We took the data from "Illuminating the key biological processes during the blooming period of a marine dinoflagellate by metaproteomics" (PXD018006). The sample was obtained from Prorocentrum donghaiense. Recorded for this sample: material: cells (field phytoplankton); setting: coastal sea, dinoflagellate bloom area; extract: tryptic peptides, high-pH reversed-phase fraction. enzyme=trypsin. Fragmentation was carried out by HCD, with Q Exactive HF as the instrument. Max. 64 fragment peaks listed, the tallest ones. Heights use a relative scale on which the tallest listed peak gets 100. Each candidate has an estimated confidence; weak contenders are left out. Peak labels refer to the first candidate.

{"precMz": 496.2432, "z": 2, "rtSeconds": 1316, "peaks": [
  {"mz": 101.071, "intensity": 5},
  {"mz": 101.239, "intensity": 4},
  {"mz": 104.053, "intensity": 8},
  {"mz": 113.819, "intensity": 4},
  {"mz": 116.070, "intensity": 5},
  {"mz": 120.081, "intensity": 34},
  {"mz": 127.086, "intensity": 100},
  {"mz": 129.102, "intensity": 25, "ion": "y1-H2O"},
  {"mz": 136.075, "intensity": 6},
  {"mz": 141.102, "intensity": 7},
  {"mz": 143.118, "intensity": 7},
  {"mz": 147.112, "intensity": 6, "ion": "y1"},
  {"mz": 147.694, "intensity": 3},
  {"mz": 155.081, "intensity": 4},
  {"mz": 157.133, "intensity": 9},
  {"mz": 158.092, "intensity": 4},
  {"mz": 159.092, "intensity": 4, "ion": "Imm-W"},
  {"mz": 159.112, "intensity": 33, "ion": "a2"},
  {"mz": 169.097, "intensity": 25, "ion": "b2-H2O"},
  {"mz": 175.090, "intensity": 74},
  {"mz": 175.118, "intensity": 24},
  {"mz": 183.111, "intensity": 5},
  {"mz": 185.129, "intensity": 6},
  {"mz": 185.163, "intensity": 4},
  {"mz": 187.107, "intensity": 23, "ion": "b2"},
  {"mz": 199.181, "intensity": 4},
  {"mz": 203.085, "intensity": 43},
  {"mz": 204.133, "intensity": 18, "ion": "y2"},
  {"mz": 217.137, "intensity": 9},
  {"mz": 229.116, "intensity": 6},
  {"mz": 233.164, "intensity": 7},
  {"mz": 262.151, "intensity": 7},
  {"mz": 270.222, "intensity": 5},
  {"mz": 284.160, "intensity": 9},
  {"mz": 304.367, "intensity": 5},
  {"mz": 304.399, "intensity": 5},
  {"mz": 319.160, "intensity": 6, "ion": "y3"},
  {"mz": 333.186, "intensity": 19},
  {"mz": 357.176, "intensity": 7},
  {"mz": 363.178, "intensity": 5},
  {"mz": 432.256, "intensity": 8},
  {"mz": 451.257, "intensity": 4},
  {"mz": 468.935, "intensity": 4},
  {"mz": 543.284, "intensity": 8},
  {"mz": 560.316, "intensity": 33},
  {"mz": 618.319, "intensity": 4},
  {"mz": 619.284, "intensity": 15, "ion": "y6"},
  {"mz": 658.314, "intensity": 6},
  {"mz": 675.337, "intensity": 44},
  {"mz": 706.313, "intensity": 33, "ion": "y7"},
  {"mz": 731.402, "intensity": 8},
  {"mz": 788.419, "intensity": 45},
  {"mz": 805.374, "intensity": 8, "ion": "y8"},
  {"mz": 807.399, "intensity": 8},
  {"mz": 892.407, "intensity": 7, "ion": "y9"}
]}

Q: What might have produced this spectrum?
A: VSVSGGWDGK
Posterior probability: 99%
Lower-ranked matches: none found

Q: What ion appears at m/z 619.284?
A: Assignment for m/z 619.284: y6, i.e. the last 6 residues (GGWDGK), charge 1+.

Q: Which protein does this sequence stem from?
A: YdbS-like PH domain-containing protein (PCOR1329_LOCUS47765, A0ABN9UEN1, Prorocentrum cordatum), residues 177 to 186 (not unique: other genes encoding it, 1).

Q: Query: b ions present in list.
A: b2.

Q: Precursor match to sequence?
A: The computed m/z is 496.2458; the error is therefore -5.3 ppm.